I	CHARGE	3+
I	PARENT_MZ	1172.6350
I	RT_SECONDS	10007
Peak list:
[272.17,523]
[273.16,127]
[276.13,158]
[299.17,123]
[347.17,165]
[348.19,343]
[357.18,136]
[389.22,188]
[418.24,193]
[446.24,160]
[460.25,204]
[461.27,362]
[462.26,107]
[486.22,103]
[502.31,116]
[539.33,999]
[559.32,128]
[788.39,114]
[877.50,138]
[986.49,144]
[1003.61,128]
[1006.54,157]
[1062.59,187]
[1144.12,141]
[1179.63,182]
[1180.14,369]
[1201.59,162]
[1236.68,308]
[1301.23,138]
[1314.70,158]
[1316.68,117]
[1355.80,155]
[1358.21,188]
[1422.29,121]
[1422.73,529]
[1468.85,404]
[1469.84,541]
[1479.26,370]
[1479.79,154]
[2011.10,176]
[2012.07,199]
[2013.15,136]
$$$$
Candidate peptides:
* AVAGFLLEN(deam)EIAYIQEAVDNPVRPFIAILGGSK | 0.20
* AVAGFLLENEIAYIQ(deam)EAVDNPVRPFIAILGGSK | 0.10
Measured neutral mass: 3514.883 Da
Assignments under the best match: 348.19: y4; 461.27: y5 +L; 1468.85: y14; 877.50: y17++ +AVD; 2011.10: y19 +QE; 1062.59: y20++ +I; 1144.12: y21++ +Y; 1179.63: y22++ +A; 1358.21: y25++ +N(deam)EI; 1422.73: y26++ +E; 1479.26: y27++ +L; 299.17: b4; 446.24: b5 +F; 559.32: b6 +L; 273.16: y3-H2O; 418.24: a5; 276.13: internal AGF; 389.22: internal AGFL; 1180.14: y22++ M+1; 1469.84: y14 M+1

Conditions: The sample was taken from Streptococcus mutans serotype C. Experimental condition: material: cytoplasmic membrane; medium: Terleckyj defined medium; genotype: srtA deletion. Digestion was done with trypsin. Mass spectrometer: Q Exactive HF.